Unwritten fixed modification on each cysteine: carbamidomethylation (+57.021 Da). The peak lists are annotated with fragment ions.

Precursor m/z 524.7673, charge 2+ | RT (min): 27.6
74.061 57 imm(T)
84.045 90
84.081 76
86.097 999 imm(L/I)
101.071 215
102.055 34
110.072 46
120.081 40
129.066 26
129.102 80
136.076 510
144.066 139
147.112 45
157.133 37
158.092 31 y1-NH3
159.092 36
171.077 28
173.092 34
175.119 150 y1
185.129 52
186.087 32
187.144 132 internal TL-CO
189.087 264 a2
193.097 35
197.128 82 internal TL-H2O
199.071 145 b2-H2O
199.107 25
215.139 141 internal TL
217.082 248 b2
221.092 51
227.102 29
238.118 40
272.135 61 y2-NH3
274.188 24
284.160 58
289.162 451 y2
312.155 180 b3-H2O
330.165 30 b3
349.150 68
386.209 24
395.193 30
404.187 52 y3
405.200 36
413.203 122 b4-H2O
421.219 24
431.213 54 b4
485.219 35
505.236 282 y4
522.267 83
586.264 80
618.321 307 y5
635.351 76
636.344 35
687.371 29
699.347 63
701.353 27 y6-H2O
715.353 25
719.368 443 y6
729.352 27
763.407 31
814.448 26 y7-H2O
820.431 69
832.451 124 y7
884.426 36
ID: DTLTITDNR [confident, 99%]
Modified residues: none
Theoretical neutral mass: 1047.5197 Da
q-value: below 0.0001
Species: Myxococcus xanthus
Precursor neutral mass: 1047.520 Da
Order taken from the database: D1-T2
Likely also present: YGQLTYM[Oxidation]R, charge 2, m/z 524.25; its peaks: b2 221.092, b3 349.150, y3 485.219, y4 586.264, y5 699.347, y7 884.426

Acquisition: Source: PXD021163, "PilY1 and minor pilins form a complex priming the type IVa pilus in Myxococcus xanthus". The specimen is from Myxococcus xanthus DK 1622. Conditions of this sample: strain: DK1622 derivative. Peptides were produced with trypsin as the protease. The instrument was Q Exactive.